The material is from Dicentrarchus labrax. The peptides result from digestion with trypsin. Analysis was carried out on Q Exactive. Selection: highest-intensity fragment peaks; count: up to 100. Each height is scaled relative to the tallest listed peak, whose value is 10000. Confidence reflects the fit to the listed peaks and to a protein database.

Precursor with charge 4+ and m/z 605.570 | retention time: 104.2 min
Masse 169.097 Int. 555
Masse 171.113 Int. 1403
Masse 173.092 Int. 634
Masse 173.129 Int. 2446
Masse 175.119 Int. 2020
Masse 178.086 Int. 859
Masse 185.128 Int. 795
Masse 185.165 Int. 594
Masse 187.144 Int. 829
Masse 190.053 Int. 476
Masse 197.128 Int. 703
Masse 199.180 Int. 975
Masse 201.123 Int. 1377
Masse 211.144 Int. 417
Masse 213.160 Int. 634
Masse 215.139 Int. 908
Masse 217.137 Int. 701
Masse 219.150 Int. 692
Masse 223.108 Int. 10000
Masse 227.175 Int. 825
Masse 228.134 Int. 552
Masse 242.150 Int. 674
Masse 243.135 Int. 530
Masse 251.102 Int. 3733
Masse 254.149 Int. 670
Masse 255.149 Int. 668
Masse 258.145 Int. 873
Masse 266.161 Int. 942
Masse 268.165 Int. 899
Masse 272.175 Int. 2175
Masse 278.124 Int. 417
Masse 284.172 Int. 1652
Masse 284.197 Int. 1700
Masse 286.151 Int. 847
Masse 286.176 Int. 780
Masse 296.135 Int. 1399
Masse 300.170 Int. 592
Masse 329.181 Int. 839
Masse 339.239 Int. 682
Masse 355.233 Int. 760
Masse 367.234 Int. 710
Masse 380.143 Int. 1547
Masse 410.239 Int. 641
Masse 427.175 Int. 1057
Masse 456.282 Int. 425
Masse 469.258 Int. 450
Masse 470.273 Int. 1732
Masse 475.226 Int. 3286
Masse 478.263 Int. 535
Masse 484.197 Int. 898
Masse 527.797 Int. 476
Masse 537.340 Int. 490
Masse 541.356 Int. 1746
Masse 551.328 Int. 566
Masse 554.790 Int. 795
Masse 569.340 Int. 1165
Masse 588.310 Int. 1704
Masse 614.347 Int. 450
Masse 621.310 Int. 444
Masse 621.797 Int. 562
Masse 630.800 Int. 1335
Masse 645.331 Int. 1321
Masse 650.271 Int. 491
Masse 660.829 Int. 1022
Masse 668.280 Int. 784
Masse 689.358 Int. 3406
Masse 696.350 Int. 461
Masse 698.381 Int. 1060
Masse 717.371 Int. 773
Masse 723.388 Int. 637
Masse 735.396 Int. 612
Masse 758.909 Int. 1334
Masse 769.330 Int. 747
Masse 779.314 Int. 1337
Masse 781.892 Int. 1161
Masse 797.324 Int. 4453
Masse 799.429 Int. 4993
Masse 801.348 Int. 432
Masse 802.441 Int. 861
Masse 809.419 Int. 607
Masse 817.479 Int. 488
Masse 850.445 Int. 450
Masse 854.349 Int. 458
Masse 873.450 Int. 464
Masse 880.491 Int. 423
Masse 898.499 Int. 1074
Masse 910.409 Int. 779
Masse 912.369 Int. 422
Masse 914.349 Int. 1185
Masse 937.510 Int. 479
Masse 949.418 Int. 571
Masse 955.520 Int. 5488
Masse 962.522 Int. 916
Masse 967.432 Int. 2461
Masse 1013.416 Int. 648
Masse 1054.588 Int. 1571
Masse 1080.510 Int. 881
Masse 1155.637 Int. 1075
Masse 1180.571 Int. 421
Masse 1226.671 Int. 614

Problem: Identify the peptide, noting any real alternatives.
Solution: GTHMGPSEIGLLATVGVTEVSVHK (99%)

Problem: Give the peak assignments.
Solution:
955.520  y_9
799.429  y_7
797.324  b_8
967.432  b_10
470.273  y_4
284.197  int IGL
284.172  y_2
1054.588  y_10
296.135  b_3
779.314  b_8-H2O
569.340  y_5
1155.637  y_11
898.499  y_8
698.381  y_6
427.175  b_4
266.161  y_2-H2O
268.165  int LAT-H2O
484.197  b_5
1080.510  b_11
258.145  int TVG
329.181  int ATVG
668.280  b_7
286.176  int LAT
910.409  b_9
355.233  int GLLA
769.330  a_8
1226.671  y_12
300.170  y_8 3+
949.418  b_10-H2O
551.328  y_5-H2O
478.263  y_9 2+
650.271  b_7-H2O
937.510  y_9-H2O
527.797  y_10 2+
469.258  y_9-H2O 2+
880.491  y_8-H2O
278.124  b_3-H2O

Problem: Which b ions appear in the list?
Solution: b3, b4, b5, b7, b8, b9, b10 and b11.

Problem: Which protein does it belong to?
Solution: Gephyrin (A0A8C4EKL2), residues 545 to 568; the same sequence is also encoded elsewhere (other genes: 9).

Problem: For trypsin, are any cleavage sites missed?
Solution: No, none.